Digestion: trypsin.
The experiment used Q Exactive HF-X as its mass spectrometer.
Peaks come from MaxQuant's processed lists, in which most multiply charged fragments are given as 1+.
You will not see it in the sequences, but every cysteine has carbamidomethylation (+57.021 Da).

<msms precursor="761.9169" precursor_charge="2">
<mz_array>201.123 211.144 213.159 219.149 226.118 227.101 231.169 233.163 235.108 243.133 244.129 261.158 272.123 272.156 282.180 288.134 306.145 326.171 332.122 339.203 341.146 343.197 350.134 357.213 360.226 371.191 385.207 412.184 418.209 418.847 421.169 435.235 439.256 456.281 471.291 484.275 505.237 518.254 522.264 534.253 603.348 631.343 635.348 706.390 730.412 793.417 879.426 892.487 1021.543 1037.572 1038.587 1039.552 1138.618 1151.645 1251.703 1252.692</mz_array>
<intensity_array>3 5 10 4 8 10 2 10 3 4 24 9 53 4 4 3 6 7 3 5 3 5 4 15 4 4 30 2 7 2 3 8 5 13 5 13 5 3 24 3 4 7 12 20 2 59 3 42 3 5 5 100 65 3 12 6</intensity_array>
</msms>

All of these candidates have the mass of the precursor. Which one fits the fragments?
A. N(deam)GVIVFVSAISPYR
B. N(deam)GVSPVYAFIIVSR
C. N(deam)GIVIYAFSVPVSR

A, sequence N(deam)GVIVFVSAISPYR.

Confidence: 98%
Fragment ions:
1039.552	y9+
1138.618	y10+
793.417	y7+
272.123	b3+
892.487	y8+
385.207	b4+
244.129	a3+
522.264	y4+
706.390	y6+
357.213	a4+
484.275	b5+
456.281	a5+
1251.703	y11+
635.348	y5+
213.159	int. VI
435.235	y3+
631.343	b6+
418.209	y3-NH3+
505.237	y4-NH3+
603.348	a6+
360.226	int. IVF
201.123	int. IS
1021.543	y9-H2O+
730.412	b7+